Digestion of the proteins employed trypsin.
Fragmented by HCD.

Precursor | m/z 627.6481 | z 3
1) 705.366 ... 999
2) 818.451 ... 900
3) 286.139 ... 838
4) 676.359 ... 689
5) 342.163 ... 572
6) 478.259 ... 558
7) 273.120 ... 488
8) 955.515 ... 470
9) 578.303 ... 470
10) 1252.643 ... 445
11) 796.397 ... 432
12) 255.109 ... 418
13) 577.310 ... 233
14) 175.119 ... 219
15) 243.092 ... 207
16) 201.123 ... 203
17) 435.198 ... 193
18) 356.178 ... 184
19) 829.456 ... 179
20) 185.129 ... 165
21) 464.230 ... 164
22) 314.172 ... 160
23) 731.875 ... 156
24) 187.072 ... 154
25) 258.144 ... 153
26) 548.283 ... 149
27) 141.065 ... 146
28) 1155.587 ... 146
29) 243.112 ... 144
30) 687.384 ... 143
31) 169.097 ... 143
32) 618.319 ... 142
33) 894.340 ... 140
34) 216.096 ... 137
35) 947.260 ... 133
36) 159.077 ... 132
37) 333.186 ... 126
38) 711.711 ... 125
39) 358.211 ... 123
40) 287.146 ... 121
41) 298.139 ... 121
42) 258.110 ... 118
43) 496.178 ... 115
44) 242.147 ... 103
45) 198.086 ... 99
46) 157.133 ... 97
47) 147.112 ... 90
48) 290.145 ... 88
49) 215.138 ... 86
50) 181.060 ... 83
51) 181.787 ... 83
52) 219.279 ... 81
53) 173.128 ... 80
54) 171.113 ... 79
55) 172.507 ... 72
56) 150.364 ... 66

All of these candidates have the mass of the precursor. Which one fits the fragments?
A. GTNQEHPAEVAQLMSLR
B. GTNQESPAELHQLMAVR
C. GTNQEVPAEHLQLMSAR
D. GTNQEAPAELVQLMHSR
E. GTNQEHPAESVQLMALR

Answer: C
The counts of b and y ions that match are 5 for A, 4 for B, 14 for C, 4 for D and 4 for E.

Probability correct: 99%
Fragment annotation:
y1 175.119
y3 333.186
y4 464.230
y5 577.310
y6 705.366
y7 818.451
y8 955.515
y8++ 478.259
y10 1155.587
y10++ 578.303
y11 1252.643
y12++ 676.359
b2 159.077
b3 273.120
y11-NH3++ 618.319
y13-H2O++ 731.875
y14-NH3++ 796.397
b2-H2O 141.065
b3-H2O 255.109
internal PA 169.097
internal TN-H2O 198.086
internal TN 216.096
internal LQ 242.147
internal QE 258.110
internal PAE 298.139
internal PAEH 435.198
internal PAEHL 548.283